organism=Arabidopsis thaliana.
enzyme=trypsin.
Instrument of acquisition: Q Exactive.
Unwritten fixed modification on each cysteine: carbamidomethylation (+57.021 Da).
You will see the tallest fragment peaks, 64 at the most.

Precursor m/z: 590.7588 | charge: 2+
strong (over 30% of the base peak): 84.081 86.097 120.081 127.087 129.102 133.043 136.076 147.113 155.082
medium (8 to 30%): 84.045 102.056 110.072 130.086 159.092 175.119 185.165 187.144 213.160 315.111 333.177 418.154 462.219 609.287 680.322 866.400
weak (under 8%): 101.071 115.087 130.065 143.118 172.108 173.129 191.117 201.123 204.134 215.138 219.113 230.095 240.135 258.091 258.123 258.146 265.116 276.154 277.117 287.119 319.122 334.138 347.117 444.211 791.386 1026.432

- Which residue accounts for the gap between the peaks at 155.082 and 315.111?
  The gap comes to 160.029. The residue that fits is cysteine (C) with carbamidomethylation, residue mass 160.031.

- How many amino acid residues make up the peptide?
  Peptide length = 10 residues.

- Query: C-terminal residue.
  K, that is, lysine.

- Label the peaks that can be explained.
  {"127.087": "a2", "84.081": "imm(K-NH3)", "120.081": "imm(F)", "129.102": "y1-H2O", "155.082": "b2", "133.043": "imm(C(cam))", "147.113": "y1", "333.177": "y3", "680.322": "y6", "315.111": "b3", "130.086": "y1-NH3", "609.287": "y5", "866.400": "y7", "84.045": "imm(E-H2O)", "462.219": "y4", "102.056": "imm(E)", "418.154": "CWA internal", "159.092": "imm(W)", "258.146": "y2-H2O", "1026.432": "y8", "319.122": "CW-CO internal", "258.091": "PC internal", "287.119": "a3", "230.095": "PC-CO internal", "347.117": "CW internal", "444.211": "y4-H2O", "334.138": "FEG internal", "219.113": "AF internal", "277.117": "FE internal", "276.154": "y2", "191.117": "AF-CO internal", "258.123": "WA internal"}

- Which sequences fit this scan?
  GPCWAFEGEK 99%

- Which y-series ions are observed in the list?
  y1, y2, y3, y4, y5, y6, y7 and y8.

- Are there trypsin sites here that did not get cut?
  No.